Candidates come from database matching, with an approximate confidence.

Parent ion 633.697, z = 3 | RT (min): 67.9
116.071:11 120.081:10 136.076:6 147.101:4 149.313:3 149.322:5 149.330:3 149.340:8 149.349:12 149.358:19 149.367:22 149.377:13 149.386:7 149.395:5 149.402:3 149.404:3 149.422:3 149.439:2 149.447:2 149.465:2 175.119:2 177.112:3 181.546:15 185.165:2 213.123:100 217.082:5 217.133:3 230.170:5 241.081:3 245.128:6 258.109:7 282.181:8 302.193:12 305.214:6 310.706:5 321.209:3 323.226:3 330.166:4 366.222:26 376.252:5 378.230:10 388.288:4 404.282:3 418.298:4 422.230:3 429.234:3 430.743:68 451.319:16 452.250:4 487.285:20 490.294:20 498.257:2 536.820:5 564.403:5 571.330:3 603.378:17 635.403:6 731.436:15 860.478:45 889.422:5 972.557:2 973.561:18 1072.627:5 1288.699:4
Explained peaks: 116.07 is y1 | 213.12 is y2 | 305.21 is intact tag | 330.17 is int SEL | 376.25 is b1 | 429.23 is int ELVS | 490.29 is b2 | 603.38 is b3 | 731.44 is b4 | 860.48 is b5 | 973.56 is b6 | 1072.63 is b7 | 1288.70 is b9
First choice: [TMTpro]-ANLQELVSELVSVPP (confidence 99%)
Calculated mass: 1898.0685 Da
Bonds covered: 10 of 14
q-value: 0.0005
Protein: Solute carrier family 41 member 3 (Slc41a3, Q921R8)
Position in protein: 474-488
Taxon: Mus musculus
Residues the ladder does not order: S8-E9, L10-V13

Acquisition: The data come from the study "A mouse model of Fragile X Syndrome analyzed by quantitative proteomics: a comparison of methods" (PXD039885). The biological source of the sample is Mus musculus. Experimental condition: material: cerebellum; tmt mix: wild type and Fmr1 knockout. Digestion: trypsin. Spectra were recorded on Orbitrap Eclipse using HCD fragmentation.